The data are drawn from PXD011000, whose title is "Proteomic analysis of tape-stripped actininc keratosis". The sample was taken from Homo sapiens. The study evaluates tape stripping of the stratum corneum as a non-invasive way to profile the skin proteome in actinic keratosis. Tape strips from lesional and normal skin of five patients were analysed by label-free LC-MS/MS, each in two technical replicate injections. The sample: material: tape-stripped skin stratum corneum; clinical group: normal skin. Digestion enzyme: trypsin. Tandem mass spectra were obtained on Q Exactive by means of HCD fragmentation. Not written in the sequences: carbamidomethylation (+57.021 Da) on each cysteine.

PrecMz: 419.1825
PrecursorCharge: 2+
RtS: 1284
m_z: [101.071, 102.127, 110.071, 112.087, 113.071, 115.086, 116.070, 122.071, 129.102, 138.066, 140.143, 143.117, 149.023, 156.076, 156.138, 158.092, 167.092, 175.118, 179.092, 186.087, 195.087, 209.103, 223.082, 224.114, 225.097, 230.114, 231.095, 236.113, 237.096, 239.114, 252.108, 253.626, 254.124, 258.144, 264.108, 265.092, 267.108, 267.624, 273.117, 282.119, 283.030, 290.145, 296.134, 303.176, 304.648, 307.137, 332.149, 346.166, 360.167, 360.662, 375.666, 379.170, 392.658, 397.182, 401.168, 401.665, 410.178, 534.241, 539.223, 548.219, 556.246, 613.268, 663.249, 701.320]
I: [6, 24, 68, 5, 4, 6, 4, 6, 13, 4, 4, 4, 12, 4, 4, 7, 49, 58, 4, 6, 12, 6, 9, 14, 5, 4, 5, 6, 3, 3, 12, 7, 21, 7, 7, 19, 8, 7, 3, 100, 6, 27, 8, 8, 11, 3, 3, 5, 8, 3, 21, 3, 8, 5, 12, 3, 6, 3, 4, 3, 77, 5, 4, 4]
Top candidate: GSHHEDR
Conf.: 45%
Close rivals: none found
Neutral mass: 836.350 Da
Fragment matches:
- y1, 175.118
- y2, 290.145
- y4, 556.246
- b3, 282.119
- b5, 548.219
- b6, 663.249
- y1-NH3, 158.092
- y2-NH3, 273.117
- y4-NH3, 539.223
- b3-H2O, 264.108
- b4-H2O, 401.168
- a3, 254.124
- prec-H2O²⁺, 410.178
- int(SH), 225.097
- int(HE-CO), 239.114
- int(HE), 267.108
- imm H, 110.071
- imm R-NH3, 112.087